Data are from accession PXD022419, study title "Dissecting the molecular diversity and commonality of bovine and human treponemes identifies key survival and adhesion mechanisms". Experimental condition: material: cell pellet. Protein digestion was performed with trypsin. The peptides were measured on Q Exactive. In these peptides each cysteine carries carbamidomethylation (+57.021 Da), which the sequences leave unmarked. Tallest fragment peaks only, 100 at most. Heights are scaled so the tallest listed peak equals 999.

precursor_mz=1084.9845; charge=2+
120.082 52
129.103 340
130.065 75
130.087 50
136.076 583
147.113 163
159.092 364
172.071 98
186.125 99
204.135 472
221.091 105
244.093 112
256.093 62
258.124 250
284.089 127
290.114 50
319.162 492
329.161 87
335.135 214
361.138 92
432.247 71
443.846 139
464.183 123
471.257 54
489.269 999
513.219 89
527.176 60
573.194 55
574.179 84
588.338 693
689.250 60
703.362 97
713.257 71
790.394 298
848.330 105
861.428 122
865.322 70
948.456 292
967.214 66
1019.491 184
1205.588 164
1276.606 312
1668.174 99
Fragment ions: 147.113 (y1 +K) | 204.135 (y2 +G) | 319.162 (y3 +D) | 432.247 (y4 +L) | 489.269 (y5 +G) | 588.338 (y6 +V) | 703.362 (y7 +D) | 790.394 (y8 +S) | 861.428 (y9 +A) | 948.456 (y10 +S) | 1019.491 (y11 +A) | 1205.588 (y12 +W) | 1276.606 (y13 +A) | 221.091 (b2 +YG) | 335.135 (b3 +N) | 464.183 (b4 +E) | 129.103 (y1-18) | 130.087 (y1-17) | 186.125 (y2-18) | 471.257 (y5-18) | 689.250 (b7-18) | 172.071 (internal GN) | 244.093 (internal NE) | 258.124 (internal AW) | 329.161 (internal AWA) | 361.138 (internal SASD) | 136.076 (imm(Y)) | 159.092 (imm(W))
Match: YGNEGDAWAWASASDVGLDGK
Confidence: 0.99
Competing matches: none in contention
Modifications: none
Calculated mass: 2167.9447 Da
Precursor mass error: +4.5 ppm
Intensity explained: 85%
Cleavages seen: 16 of 20
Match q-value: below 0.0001
Protein match: Extracellular solute-binding protein (HMPREF9195_01129, A0AA87NQK7)
Residues: 397-417
Observed mass: 2167.954 Da